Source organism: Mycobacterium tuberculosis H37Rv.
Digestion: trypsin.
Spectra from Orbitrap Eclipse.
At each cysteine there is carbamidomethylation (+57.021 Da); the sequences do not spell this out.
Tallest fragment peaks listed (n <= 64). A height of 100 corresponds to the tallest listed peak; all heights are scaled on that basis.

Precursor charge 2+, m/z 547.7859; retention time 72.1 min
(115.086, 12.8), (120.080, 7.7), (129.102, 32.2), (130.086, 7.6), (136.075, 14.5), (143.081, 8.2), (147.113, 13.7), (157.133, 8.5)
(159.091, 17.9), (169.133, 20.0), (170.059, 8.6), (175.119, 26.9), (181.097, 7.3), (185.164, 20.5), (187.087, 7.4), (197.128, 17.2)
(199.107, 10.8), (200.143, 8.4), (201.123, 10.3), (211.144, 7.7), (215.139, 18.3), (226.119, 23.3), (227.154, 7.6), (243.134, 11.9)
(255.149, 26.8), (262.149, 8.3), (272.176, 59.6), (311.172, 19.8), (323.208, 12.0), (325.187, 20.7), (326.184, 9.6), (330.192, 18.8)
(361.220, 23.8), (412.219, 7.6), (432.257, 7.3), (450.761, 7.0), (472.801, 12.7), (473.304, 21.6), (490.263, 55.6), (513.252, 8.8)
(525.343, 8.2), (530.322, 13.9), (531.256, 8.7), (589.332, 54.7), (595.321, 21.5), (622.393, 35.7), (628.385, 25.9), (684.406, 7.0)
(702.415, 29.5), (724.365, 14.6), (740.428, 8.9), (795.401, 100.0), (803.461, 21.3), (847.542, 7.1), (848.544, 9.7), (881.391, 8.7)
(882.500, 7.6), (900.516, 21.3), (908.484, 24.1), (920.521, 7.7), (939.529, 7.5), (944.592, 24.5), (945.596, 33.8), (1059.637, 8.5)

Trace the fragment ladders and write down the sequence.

The precursor is at m/z 547.7859, its charge is 2+, and its neutral mass is 1093.557 Da.

y ladder as read from the C-terminus, with water plus a proton (19.018) as the base:
y1 175.119: +156.101 = R
y? 432.257: +257.138 = maybe E + K, or R + T; order not shown
y? 595.321: +163.064 = Y
y? 724.365: +129.044 = E
y? 795.401: +71.036 = A
y? 908.484: +113.083 = L/I
MH+ minus the last y ion: 186.08 = W

From these steps alone: WLAEY[257.138]R. L stands for leucine or isoleucine, which have the same mass.

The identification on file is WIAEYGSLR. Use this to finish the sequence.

Gap 257.138 -> GSL (257.138)
The peptide's calculated mass is 1093.556 Da.

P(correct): 0.99
Matched peaks: imm(Y) 136.075 | imm(W) 159.091 | y1 175.119 | a2 272.176 | y4 432.257 | y5 595.321 | y6 724.365 | y7 795.401 | y8 908.484
Likely also present: AALEPVNPPKPPPAIK (3+, m/z 546.99): b2 143.081 | y1 147.113 | y5 525.343 | y6 622.393 | y8 847.542 | y9 944.592